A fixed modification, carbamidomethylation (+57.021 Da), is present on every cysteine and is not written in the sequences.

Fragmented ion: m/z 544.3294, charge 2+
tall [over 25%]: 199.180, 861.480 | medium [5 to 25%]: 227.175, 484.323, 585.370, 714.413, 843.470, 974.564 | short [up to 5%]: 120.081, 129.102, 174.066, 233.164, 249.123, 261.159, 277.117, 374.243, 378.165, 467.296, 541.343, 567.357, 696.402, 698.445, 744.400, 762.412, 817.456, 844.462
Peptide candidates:
1) IIFETPLRV (0.99)
Chemical formula: C52H86N12O13 | Explained intensity: 95% | Cleavages seen: 5 of 8 | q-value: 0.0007 | Protein: Eukaryotic translation initiation factor 4 gamma 1 (EIF4G1, Q04637) | Measured neutral mass: 1086.644 Da
Fragment assignments: 120.081 is F immonium; 199.180 is a2; 227.175 is b2; 233.164 is internal IF-CO; 249.123 is internal FE-CO; 261.159 is internal IF; 277.117 is internal FE; 374.243 is b3; 378.165 is internal FET; 467.296 is y4-NH3; 484.323 is y4; 567.357 is y5-H2O; 585.370 is y5; 696.402 is y6-H2O; 714.413 is y6; 843.470 is y7-H2O; 861.480 is y7; 974.564 is y8

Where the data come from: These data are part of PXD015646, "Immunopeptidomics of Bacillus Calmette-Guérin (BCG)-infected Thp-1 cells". Conditions of this sample: organism: Homo sapiens infected with Mycobacterium bovis BCG; strain: THP-1; material: macrophage-like cells (PMA-differentiated); treatment: infection with BCG-GFP; extract: HLA class I-bound peptides (W6/32 immunoprecipitation); fraction: pooled odd HPLC fractions. No protease was added before measurement. Data were collected on Orbitrap Fusion Lumos.